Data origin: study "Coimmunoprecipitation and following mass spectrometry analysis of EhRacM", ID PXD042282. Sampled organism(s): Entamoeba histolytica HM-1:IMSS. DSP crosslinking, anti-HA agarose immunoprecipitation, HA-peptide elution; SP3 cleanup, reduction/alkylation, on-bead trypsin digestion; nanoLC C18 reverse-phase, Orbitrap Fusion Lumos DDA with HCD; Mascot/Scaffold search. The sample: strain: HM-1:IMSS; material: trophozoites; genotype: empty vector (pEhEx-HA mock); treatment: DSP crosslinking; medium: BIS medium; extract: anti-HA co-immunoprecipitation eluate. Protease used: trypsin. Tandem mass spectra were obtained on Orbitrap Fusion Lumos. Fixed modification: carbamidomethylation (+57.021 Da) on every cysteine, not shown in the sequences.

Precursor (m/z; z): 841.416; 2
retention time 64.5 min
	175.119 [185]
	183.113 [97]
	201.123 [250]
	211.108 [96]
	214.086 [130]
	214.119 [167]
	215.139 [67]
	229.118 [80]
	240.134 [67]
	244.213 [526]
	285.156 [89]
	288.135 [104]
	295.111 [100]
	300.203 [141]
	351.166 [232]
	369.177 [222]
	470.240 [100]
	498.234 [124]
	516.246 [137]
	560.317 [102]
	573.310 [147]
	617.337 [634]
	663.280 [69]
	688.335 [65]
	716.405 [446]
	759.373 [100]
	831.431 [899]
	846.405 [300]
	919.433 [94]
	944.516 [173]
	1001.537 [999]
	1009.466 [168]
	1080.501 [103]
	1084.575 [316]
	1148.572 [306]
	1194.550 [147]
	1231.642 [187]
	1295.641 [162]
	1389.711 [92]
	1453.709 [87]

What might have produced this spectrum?
- EVGTFM[+15.9949]GIDVGGTNLR [high]

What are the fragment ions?
  1001.537 y10
  831.431 y8
  617.337 y6
  716.405 y7
  1084.575 y11-64
  1148.572 y11
  201.123 a2
  369.177 b4-18
  1231.642 y12-64
  175.119 y1
  944.516 y9
  214.119 internal VGG
  1295.641 y12
  516.246 b5-18
  560.317 y5
  295.111 internal FM[+15.9949]
  211.108 b2-18
  1389.711 y14-64
  1453.709 y14
  229.118 b2
  663.280 b6-18

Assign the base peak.
For m/z 1001.537, the assignment is y10: the last 10 residues (GIDVGGTNLR), charge 1+.

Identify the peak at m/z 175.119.
m/z 175.119 represents y1, namely the last residue (R), charge 1+.

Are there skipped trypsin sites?
Missed sites: 0.

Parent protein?
Phosphotransferase (EHI_098560, A0A8U0WP47), residues 51 to 66; the same sequence is also encoded elsewhere (other genes: 1).